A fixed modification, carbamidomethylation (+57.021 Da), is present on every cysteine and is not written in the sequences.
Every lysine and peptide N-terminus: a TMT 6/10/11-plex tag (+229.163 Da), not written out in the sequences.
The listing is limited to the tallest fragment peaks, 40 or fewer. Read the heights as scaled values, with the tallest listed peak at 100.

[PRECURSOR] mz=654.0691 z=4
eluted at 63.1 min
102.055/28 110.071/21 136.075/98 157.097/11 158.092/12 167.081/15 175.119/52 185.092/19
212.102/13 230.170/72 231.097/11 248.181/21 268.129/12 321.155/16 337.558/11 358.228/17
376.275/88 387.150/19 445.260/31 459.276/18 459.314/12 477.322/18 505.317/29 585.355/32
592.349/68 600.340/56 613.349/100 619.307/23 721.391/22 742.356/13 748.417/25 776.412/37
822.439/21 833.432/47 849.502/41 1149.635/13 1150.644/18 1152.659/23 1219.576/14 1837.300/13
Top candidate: TGGPAYGPSSDPSTASETESEK
Probability correct: 90%
Elemental formula: C104[13C]8H175N25[15N]2O44
Calculated mass: 2612.2495 Da
Mass error: -0.9 ppm
Matched intensity: 66%
Backbone bonds with an ion: 10 of 21
From protein: RNA-binding protein FXR2 (Fxr2, Q9WVR4)
Protein positions: 440-461
Taxon: Mus musculus
Observed mass: 2612.247 Da
Labelled peaks:
imm(E)	102.06
imm(Y)	136.08
int PS-CO	157.10
int PS-H2O	167.08
int PS	185.09
int GGP	212.10
cleaved tag	230.17
int ET	231.10
y1	376.28
int PSSD	387.15
b3	445.26
y2	505.32
a5	585.36
y3	592.35
b5	613.35
y4	721.39
a6	748.42
b6	776.41
y5	822.44
b7	833.43
b11	1219.58

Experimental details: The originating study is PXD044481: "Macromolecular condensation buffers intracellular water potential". Sample source (organism): Mus musculus. Sample details: material: primary lung fibroblasts; tmt channels: control, hypoosmotic, hyperosmotic, low temperature, high temperature (duplicates) mixed in one run. Proteins were proteolysed with trypsin. Fragmentation: HCD; instrument: Q Exactive.